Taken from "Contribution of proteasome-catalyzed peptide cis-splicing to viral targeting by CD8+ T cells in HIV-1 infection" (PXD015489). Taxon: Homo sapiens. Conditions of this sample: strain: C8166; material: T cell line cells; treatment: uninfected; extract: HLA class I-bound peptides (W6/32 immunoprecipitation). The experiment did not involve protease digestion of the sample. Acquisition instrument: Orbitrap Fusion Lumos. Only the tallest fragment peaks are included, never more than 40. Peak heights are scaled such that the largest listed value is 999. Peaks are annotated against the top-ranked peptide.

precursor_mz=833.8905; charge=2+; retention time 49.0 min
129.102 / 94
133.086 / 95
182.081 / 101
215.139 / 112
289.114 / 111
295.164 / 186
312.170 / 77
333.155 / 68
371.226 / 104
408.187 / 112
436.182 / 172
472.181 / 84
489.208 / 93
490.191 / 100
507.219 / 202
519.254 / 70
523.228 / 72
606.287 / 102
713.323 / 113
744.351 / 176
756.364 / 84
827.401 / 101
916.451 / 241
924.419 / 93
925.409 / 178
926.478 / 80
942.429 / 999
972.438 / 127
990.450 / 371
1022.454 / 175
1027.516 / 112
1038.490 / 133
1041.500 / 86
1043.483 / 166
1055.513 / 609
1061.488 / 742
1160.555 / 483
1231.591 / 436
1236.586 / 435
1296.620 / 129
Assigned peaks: y9 990.450, y10 1061.488, y11 1160.555, y12 1231.591, b3 289.114, b4 436.182, b5 507.219, b6 606.287, y9-H2O 972.438, y10-H2O 1043.483, b5-H2O 489.208, b5-NH3 490.191, a4 408.187, int(NFA) 333.155, int(PHSYID) 713.323
Hits:
#1 SSNFAVAGTPHSYIDT [90%]
Mods: none | Molecular formula: C73H107N19O26 | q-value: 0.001